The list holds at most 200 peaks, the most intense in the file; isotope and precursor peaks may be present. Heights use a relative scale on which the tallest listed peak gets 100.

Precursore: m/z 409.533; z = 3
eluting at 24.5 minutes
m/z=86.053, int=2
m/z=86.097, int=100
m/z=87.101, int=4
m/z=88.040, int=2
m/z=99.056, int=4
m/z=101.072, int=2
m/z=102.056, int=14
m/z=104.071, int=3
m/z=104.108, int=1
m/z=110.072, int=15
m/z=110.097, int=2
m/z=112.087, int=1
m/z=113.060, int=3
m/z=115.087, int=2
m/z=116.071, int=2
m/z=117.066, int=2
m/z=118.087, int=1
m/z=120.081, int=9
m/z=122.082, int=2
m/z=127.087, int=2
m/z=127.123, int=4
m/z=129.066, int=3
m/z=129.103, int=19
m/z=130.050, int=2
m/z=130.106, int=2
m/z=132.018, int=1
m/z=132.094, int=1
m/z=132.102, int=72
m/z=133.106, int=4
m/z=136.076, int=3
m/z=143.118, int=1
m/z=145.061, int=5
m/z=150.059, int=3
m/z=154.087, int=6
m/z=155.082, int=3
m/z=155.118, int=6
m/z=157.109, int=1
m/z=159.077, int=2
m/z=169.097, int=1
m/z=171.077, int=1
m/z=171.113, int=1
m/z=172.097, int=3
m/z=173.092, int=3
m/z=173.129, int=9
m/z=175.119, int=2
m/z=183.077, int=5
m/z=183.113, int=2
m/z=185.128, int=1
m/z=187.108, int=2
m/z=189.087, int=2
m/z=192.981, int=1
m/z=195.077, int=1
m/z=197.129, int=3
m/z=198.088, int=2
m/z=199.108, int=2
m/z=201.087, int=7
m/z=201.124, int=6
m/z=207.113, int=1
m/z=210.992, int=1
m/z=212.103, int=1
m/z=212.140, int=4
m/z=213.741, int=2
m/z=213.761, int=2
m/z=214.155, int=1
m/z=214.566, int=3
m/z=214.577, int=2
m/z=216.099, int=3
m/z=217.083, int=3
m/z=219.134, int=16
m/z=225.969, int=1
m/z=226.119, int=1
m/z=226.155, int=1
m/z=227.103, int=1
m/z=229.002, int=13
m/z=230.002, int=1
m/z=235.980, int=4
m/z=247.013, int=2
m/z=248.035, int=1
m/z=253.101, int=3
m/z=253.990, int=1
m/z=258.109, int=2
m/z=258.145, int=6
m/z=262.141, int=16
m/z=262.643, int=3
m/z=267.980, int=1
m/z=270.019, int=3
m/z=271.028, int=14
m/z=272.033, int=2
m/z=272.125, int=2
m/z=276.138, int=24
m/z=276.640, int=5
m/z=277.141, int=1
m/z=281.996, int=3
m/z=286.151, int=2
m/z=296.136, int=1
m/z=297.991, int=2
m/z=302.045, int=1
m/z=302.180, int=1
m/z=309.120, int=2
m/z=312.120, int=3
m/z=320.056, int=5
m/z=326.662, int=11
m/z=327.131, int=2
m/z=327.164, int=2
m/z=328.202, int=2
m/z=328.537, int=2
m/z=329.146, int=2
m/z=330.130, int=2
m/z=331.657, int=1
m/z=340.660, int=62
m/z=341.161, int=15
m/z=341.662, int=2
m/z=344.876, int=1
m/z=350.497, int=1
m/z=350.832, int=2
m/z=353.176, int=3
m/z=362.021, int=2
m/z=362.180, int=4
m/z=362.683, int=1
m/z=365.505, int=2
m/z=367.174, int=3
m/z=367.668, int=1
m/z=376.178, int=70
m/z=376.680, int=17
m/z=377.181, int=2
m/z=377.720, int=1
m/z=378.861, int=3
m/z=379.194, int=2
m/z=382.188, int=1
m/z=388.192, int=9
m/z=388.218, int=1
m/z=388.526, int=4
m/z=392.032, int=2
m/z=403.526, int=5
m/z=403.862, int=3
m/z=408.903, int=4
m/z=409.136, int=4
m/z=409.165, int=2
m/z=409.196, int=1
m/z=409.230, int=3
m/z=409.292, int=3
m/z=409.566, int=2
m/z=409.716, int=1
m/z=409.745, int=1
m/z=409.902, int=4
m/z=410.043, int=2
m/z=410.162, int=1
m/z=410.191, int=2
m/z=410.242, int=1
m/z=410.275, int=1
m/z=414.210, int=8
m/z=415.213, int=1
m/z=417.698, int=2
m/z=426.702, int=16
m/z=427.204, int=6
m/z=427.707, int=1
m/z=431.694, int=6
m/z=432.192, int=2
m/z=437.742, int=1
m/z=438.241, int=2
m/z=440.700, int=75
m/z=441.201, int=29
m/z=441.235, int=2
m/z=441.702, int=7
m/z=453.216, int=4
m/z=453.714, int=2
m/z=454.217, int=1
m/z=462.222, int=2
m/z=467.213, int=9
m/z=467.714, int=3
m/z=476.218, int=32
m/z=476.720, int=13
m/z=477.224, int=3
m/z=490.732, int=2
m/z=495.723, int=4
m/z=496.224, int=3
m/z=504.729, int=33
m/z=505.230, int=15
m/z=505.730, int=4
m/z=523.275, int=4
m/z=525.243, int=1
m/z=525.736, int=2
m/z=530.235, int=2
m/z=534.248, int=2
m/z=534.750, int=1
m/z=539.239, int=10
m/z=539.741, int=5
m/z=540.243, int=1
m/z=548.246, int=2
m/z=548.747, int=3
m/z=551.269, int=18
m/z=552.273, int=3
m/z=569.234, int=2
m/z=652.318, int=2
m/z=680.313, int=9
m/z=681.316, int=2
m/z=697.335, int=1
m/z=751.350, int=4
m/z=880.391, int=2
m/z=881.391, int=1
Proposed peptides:
- REAGHEAEAGSL, 99%
Modifications: none; Explained intensity: 69%; Bond coverage: 9 of 11
Fragment annotation: immonium L/I 86.097 | b8++ 440.700 | y1+ 132.102 | b7++ 376.178 | b6++ 340.660 | b10++ 504.729 | b9++ 476.218 | b8++ iso1 441.201 | b5++ 276.138 | b5+ 551.269 | b7++ iso1 376.680 | y2+ 219.134 | immonium H 110.072 | b10++ iso1 505.230 | b6++ iso1 341.161 | immonium E 102.056 | b9++ iso1 476.720 | b11-H2O++ 539.239 | b6+ 680.313 | b9-H2O++ 467.213 | b4+ 414.210 | internal EA 201.087 | b8++ iso2 441.702 | y2-H2O+ 201.124 | b8-H2O++ 431.694 | y3-H2O+ 258.145 | p-H2O+++ 403.526 | b5++ iso1 276.640 | internal EA-H2O 183.077 | internal GS 145.061 | b11-H2O++ iso1 539.741 | b10++ iso2 505.730 | b10-H2O++ 495.723 | immonium L/I iso1 87.101 | a5+ 523.275 | b7+ 751.350 | y1+ iso1 133.106 | b5+ iso1 552.273 | b9++ iso2 477.224 | b7-H2O++ 367.174 | p-H2O+++ iso1 403.862 | b9-H2O++ iso1 467.714 | b11++ iso1 548.747 | b10-H2O++ iso1 496.224 | internal AGS 216.099 | internal EA-CO 173.092 | internal AG 129.066 | internal EAE-H2O 312.120 | b11++ 548.246 | b8-H2O++ iso1 432.192 | b7++ iso2 377.181 | b6+ iso1 681.316 | internal AEA 272.125 | b6++ iso2 341.662 | internal AEAG 329.146 | b5-NH3+ 534.248 | internal EAG 258.109 | b2+ 286.151 | internal GS-CO 117.066 | a6+ 652.318 | internal AGS-H2O 198.088 | internal EAE 330.130 | internal AG-CO 101.072 | b8+ 880.391 | b11-H2O++ iso2 540.243 | immonium R-NH3 112.087 | b6-H2O++ 331.657 | b7-NH3++ 367.668 | b5++ iso2 277.141 | b8+ iso1 881.391 | b4+ iso1 415.213

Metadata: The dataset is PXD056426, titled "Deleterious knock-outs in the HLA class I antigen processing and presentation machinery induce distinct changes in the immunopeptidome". Derived from Homo sapiens. Note that the peptides were measured with no protease digestion. The instrument in this experiment was Q Exactive HF; ions were fragmented by HCD.